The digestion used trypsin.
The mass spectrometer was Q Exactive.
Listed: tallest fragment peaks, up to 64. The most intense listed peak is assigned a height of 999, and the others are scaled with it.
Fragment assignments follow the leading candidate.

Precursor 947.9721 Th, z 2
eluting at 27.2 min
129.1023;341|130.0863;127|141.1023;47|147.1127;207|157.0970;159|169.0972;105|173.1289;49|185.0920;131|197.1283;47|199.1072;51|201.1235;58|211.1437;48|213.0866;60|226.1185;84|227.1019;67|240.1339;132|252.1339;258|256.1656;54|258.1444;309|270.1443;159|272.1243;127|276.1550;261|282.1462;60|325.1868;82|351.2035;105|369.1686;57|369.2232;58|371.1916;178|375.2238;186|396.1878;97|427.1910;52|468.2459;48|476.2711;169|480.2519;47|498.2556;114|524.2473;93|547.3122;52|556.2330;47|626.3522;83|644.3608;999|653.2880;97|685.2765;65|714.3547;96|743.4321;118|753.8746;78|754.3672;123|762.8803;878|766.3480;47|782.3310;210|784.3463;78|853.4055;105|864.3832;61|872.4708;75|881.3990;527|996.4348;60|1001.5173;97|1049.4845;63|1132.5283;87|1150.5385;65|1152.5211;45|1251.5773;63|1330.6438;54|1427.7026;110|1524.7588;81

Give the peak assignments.
147.11 = y1+ +K, 276.16 = y2+ +E, 375.22 = y3+ +V, 476.27 = y4+ +T, 547.31 = y5+ +A, 644.36 = y6+ +P, 743.43 = y7+ +V, 872.47 = y8+ +E, 1001.52 = y9+ +E, 1330.64 = y12+ +SNQ, 1427.70 = y13+ +P, 714.35 = y13++, 1524.76 = y14+ +P, 762.88 = y14++, 157.10 = b2+ +VG, 256.17 = b3+ +V, 371.19 = b4+ +D, 468.25 = b5+ +P, 1152.52 = b11+, 1251.58 = b12+ +V, 130.09 = y1-NH3+, 258.14 = y2-H2O+, 626.35 = y6-H2O+, 753.87 = y14-H2O++, 754.37 = y14-NH3++, 129.10 = a2+, 141.10 = internal PA-CO, 169.10 = internal PA, 173.13 = internal TV-CO, 185.09 = internal PS, 197.13 = internal VP, 201.12 = internal TV, 213.09 = internal DP, 252.13 = internal PAT-H2O, 270.14 = internal PAT, 272.12 = internal GVD, 282.15 = internal PPS, 396.19 = internal PPSN, 427.19 = internal PSNQ, 498.26 = internal PATVE, 524.25 = internal PPSNQ, 556.23 = internal PSNQE, 653.29 = internal PPSNQE, 685.28 = internal PSNQEE

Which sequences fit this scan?
VGVDPPSNQEEVPATVEK (high)

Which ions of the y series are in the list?
y1, y2, y3, y4, y5, y6, y7, y8, y9, y12, y13 and y14.

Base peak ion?
m/z 644.3608, ion y6+, the last 6 residues (PATVEK), charge 1+.

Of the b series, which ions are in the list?
b2, b3, b4, b5, b11 and b12.